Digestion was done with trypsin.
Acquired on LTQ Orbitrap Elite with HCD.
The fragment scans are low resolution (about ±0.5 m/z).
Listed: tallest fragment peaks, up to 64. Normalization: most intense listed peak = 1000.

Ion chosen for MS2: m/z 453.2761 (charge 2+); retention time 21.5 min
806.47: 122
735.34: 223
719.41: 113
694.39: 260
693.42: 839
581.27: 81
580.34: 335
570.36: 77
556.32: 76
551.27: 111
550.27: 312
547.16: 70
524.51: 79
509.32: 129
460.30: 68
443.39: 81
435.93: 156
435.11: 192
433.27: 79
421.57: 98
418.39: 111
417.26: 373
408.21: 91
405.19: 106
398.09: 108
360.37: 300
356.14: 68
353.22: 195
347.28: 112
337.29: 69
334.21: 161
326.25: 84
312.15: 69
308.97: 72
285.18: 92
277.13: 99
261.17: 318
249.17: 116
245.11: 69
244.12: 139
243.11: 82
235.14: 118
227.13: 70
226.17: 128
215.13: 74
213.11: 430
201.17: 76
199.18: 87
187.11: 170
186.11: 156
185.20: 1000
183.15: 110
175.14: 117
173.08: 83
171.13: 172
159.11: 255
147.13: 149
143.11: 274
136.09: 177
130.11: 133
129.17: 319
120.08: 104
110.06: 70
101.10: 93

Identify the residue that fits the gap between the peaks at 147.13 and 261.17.
The difference is 114.04, which corresponds to asparagine (N), residue mass 114.04.

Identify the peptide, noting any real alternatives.
VILYGVNK
Confidence in the match: 99%
Alternative assignments: none

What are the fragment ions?
147.13 [y1], 261.17 [y2], 360.37 [y3], 417.26 [y4], 580.34 [y5], 693.42 [y6], 347.28 [y6 2+], 806.47 [y7], 213.11 [b2], 326.25 [b3], 129.17 [y1-H2O], 243.11 [y2-H2O], 244.12 [y2-NH3], 185.20 [a2], 136.09 [imm Y], 418.39 [y4 iso1], 581.27 [y5 iso1], 694.39 [y6 iso1]

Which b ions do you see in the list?
b2 and b3.

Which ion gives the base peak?
m/z 185.20 = a2; the first 2 residues (VI), charge 1+, minus CO.

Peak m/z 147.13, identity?
The ion observed at m/z 147.13 is y1. It represents the last residue (K), charge 1+.